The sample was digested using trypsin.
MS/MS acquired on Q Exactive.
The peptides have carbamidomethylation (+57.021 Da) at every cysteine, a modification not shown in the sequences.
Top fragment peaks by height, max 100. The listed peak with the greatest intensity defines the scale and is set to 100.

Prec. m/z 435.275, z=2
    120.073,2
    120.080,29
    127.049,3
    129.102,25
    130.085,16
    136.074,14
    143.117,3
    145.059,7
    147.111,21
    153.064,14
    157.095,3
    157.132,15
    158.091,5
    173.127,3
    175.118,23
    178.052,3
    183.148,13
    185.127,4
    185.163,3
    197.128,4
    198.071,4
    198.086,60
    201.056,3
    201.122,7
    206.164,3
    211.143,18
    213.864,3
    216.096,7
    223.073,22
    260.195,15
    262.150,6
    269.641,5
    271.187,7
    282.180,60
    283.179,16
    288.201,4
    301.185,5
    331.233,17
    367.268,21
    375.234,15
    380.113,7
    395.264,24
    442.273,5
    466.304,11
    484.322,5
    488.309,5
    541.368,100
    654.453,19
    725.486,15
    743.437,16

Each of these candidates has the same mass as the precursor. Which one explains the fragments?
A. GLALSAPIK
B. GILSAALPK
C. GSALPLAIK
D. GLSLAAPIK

C, peptide GSALPLAIK.

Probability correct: 0.99
Assignments:
- 127.049: b2-H2O
- 129.102: y1-H2O
- 130.085: y1-NH3
- 145.059: b2
- 147.111: y1
- 157.132: internal AL-CO
- 183.148: internal LP-CO
- 185.127: internal AL
- 198.086: b3-H2O
- 211.143: internal LP
- 216.096: b3
- 260.195: y2
- 271.187: y5++
- 282.180: internal ALP
- 331.233: y3
- 395.264: internal ALPL
- 541.368: y5
- 654.453: y6
- 725.486: y7